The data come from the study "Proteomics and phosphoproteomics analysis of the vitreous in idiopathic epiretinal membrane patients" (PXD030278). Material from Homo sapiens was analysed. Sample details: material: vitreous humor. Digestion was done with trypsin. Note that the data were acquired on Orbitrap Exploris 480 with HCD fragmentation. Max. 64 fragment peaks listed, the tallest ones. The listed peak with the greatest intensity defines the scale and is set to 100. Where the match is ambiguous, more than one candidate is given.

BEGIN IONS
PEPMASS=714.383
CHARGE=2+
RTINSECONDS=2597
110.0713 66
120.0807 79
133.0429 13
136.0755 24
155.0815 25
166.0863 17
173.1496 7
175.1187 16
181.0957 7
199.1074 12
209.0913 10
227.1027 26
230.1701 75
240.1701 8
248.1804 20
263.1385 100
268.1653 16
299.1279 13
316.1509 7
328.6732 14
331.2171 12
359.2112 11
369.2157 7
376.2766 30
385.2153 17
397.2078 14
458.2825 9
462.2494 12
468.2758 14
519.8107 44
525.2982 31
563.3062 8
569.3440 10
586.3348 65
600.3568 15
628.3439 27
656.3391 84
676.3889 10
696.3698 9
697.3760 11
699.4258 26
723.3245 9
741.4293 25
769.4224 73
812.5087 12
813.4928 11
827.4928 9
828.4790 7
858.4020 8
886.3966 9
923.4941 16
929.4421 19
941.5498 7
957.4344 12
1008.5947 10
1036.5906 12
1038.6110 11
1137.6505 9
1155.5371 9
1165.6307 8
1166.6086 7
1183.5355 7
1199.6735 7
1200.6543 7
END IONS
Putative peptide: (tmt)-THGMLPGLEPF, 0.99
Modifications: a TMT 6/10/11-plex tag on the N-terminus | Matched intensity: 58% | Bonds covered: 9 of 10 | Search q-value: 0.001 | From protein: Neuronal cell adhesion molecule (NRCAM, Q92823) | Position in protein: 911-921 | Organism: Homo sapiens | Precursor neutral mass: 1426.751 Da | Cleavage: one end was not made by the enzyme | Order not fixed by the main ion series: P6-G7
Ion assignments: y1 at 166.09, y2 at 263.14, b1 at 331.22, b2 at 468.28, b3 at 525.30, b4 at 656.34, b5 at 769.42, b5(2+) at 385.22, b7 at 923.49, b7(2+) at 462.25, b8 at 1036.59, b9 at 1165.63, a4 at 628.34, a5 at 741.43, PG internal at 155.08, EP-CO internal at 199.11, EP-H2O internal at 209.09, EP internal at 227.10, LPG internal at 268.17, PGLE internal at 397.21, imm(H) at 110.07, imm(F) at 120.08, whole tag at 230.17